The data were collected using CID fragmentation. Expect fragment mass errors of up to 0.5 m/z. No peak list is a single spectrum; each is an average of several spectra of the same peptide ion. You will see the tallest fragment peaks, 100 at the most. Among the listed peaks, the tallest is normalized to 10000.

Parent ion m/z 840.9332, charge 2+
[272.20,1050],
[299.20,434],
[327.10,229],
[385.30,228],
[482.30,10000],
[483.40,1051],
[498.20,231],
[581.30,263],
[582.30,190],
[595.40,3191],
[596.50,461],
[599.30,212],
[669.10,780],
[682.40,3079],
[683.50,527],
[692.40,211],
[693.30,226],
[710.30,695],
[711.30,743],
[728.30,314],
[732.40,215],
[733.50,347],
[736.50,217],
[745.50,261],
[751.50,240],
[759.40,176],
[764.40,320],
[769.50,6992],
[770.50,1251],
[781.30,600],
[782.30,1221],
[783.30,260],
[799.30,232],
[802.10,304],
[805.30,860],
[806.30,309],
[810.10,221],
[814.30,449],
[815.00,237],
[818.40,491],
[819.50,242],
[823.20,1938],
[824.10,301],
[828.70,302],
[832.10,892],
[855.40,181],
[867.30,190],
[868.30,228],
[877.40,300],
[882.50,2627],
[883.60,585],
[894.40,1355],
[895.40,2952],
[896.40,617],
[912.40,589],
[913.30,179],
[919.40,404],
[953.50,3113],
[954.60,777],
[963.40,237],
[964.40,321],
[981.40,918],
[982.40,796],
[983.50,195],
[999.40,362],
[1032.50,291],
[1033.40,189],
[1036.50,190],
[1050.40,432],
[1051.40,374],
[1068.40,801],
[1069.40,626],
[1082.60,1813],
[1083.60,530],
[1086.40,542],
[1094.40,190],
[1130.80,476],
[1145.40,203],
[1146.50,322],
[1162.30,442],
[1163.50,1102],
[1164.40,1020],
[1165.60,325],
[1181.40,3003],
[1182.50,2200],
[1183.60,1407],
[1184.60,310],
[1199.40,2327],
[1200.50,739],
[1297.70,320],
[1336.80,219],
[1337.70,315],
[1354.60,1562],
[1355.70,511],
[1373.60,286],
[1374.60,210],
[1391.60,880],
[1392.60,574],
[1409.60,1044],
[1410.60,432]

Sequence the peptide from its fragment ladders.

The precursor appears at m/z 840.9332 with charge 2+; its neutral mass is 1679.852 Da.

Start at 19.018 (water plus a proton) and follow the y series from the C-terminus:
y2 272.20: +253.18 = a gap, perhaps P + R
y4 482.30: +210.10 = a gap, perhaps L/I + P
y5 595.40: +113.10 = L/I
y6 682.40: +87.00 = S
y7 769.50: +87.10 = S
y8 882.50: +113.00 = L/I
y9 953.50: +71.00 = A
y10 1082.60: +129.10 = E
y11 1183.60: +101.00 = T
y12 1297.70: +114.10 = N
y13 1354.60: +56.90 = G
Beyond the last y ion, up to the whole peptide (MH+): 326.26 = perhaps Y + Y

b ions, from the N-terminus, starting at a proton (1.007):
b2 327.10: +326.09 = perhaps Y + Y
b4 498.20: +171.10 = a gap, perhaps G + N
b5 599.30: +101.10 = T
b6 728.30: +129.00 = E
b7 799.30: +71.00 = A
b8 912.40: +113.10 = L/I
b9 999.40: +87.00 = S
b10 1086.40: +87.00 = S
b11 1199.40: +113.00 = L/I
b13 1409.60: +210.20 = a gap, perhaps L/I + P
Spacing between the final b ion and MH+ minus water: 253.25 = a gap, perhaps P + R

These singly charged ions give only part of the sequence: [326.09]GNTEALSSL[210.20][253.18]. Any L could be I.

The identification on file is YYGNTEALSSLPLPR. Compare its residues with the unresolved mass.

The gap of 326.09 is YY, calculated 326.127.
The gap of 210.20 is PL, calculated 210.137.
The gap of 253.18 is PR, calculated 253.154.
Total: 1679.852 Da calculated, 1679.852 Da from the precursor.

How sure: high
Labelled peaks: y2 272.20 | a2 299.20 | b2 327.10 | y4 482.30 | y4 M+1 483.40 | b4 498.20 | b5-H2O 581.30 | y5 595.40 | y5 M+1 596.50 | b5 599.30 | y6 682.40 | y6 M+1 683.50 | b6-H2O 710.30 | b6-NH3 711.30 | b6 728.30 | y7-H2O 751.50 | y7 769.50 | y7 M+1 770.50 | b7-H2O 781.30 | b7-NH3 782.30 | b7-NH3 M+1 783.30 | b7 799.30 | parent-H2O++ 832.10 | y8 882.50 | y8 M+1 883.60 | b8-H2O 894.40 | b8-NH3 895.40 | b8-NH3 M+1 896.40 | b8 912.40 | b8 M+1 913.30 | y9 953.50 | y9 M+1 954.60 | b9-H2O 981.40 | b9 999.40 | b10-H2O 1068.40 | y10 1082.60 | y10 M+1 1083.60 | b10 1086.40 | y11 1183.60 | y11 M+1 1184.60 | b11 1199.40 | b11 M+1 1200.50 | y12 1297.70 | y13-NH3 1337.70 | y13 1354.60 | y13 M+1 1355.70 | b13-H2O 1391.60 | b13 1409.60 | b13 M+1 1410.60